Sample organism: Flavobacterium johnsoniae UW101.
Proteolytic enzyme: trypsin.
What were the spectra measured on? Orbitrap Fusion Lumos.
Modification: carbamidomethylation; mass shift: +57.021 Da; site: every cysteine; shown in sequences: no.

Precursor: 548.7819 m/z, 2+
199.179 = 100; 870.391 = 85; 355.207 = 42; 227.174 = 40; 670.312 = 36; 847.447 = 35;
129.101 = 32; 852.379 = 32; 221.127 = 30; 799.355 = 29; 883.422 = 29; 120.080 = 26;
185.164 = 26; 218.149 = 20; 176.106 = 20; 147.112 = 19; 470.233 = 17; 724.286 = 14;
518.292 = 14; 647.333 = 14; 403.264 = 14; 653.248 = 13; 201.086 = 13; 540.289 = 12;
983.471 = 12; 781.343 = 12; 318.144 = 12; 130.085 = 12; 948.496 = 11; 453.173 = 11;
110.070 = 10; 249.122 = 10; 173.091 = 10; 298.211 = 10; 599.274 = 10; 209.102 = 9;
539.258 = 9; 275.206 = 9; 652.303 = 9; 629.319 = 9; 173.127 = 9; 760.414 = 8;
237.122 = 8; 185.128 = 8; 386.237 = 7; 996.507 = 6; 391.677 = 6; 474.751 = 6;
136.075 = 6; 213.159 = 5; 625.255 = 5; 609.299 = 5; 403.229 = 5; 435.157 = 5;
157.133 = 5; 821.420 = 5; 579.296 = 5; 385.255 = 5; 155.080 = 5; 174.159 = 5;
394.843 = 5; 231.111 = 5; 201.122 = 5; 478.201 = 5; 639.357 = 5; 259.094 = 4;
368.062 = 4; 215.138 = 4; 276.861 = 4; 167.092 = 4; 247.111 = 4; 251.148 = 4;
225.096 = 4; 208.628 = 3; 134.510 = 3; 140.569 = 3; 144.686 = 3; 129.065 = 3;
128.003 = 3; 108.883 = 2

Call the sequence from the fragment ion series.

The precursor m/z of 548.7819 at charge 2+ translates to a neutral mass of 1095.549 Da.

y series, read from the C-terminus, starting from water plus a proton (19.018):
y1 147.112: +128.094 = K
y2 218.149: +71.037 = A
y3 355.207: +137.058 = H
y4 470.233: +115.026 = a gap consistent with D
y5 599.274: +129.041 = E
y6 670.312: +71.038 = A
y7 799.355: +129.043 = E
y8 870.391: +71.036 = A
y9 983.471: +113.080 = L/I
Remaining mass between the last y ion and MH+: 113.09 = L/I

The b ions, taken from the N-terminus, build up from a proton (1.007):
b2 227.174: +226.167 = a gap consistent with L/I + L/I
b3 298.211: +71.037 = A

Partial sequence: LLAEAE[115.026 Da]HAK. L is written for L/I.

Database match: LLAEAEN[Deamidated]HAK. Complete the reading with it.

N[Deamidated] accounts for the 115.026 gap (calc. 115.027).
Its calculated mass is 1095.556 Da, and the precursor gives 1095.549.

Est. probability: 99%
Fragment matches:
110.070,Imm-H
129.101,y1-H2O
130.085,y1-NH3
147.112,y1
157.133,LA-CO internal
173.091,AE-CO internal
185.128,LA internal
199.179,a2
201.086,AE internal
201.122,y2-NH3
209.102,HA internal
218.149,y2
227.174,b2
298.211,b3
355.207,y3
453.173,AEN[Deamidated]H internal
470.233,y4
599.274,y5
652.303,y6-H2O
670.312,y6
781.343,y7-H2O
799.355,y7
852.379,y8-H2O
870.391,y8
983.471,y9